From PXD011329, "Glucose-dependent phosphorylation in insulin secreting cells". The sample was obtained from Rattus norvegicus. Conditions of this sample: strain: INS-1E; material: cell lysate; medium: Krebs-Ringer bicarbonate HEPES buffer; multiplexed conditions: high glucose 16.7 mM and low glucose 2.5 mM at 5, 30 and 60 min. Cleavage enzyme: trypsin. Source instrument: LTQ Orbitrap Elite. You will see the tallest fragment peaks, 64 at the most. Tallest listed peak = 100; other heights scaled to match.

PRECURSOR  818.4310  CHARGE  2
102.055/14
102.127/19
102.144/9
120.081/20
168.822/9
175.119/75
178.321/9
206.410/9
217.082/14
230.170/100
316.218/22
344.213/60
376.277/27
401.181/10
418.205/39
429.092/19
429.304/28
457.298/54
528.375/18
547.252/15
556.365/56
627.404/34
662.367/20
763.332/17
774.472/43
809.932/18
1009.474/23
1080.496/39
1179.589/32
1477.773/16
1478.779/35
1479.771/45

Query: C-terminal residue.
R, that is, arginine.

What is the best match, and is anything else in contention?
[TMT6plex]-NLVAFVSEEAGDR (99%)

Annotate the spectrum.
mz,ion
102.06,immonium E
120.08,immonium F
175.12,y1+
217.08,SE internal
230.17,tag ion
316.22,a1+
344.21,b1+
401.18,y4-NH3+
418.21,y4+
429.30,a2+
457.30,b2+
528.38,a3+
547.25,y5+
556.37,b3+
627.40,b4+
774.47,b5+
1080.50,y10+

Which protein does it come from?
RCG42703, isoform CRA_a (Psmg3, A6K1T8), residues 81 to 93.

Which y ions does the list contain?
y1, y4, y5 and y10.

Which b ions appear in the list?
b1, b2, b3, b4 and b5.

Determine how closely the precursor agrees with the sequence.
Theory gives m/z 818.4306; the error is then +0.5 ppm.